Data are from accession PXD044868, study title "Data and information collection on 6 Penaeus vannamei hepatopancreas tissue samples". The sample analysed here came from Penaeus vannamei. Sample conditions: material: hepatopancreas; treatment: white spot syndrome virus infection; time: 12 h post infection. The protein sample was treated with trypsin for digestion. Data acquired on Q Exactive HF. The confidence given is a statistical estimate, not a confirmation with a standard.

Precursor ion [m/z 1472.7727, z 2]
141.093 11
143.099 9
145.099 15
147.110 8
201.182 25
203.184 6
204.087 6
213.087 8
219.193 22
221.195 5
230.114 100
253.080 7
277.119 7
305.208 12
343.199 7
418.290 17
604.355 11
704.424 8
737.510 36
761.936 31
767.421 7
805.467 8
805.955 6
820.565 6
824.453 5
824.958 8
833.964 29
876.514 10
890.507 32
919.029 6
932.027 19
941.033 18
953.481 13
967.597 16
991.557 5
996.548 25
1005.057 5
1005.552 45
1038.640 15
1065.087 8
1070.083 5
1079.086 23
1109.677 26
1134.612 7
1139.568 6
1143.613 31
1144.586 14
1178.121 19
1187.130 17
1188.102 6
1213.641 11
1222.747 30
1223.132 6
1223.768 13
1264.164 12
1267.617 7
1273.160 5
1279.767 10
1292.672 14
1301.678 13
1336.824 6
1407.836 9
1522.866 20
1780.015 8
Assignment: (itraq8)-K(itraq8)TEAALGGADSGLTEFESATGIPN
How sure: 99%
Competing matches: none
PTMs: an iTRAQ 8-plex tag on the N-terminus and an iTRAQ 8-plex tag on K1
Chemical formula: C113[13C]14H206N32[15N]2O45
Calculated mass: 2943.5287 Da
Error: +0.7 ppm
Share of listed intensity explained: 67%
Cleavages seen: 19 of 23
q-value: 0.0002
Measured neutral mass: 2943.531 Da
Fragment matches: y2-NH3 213.087, y2 230.114, internal EF 277.119, y3 343.199, b1 737.510, b2-H2O 820.565, b12-H2O++ 824.958, b12++ 833.964, b13++ 890.507, b14-H2O++ 932.027, b14++ 941.033, b3 967.597, b15-H2O++ 996.548, b15++ 1005.552, b4 1038.640, b16-H2O++ 1070.083, b16++ 1079.086, b5 1109.677, b17-H2O++ 1134.612, b17++ 1143.613, b18-H2O++ 1178.121, b18++ 1187.130, b19-H2O++ 1213.641, b6 1222.747, b20-H2O++ 1264.164, b20++ 1273.160, b7 1279.767, b21-H2O++ 1292.672, b21++ 1301.678, b8 1336.824, b9 1407.836, b10 1522.866, b13 1780.015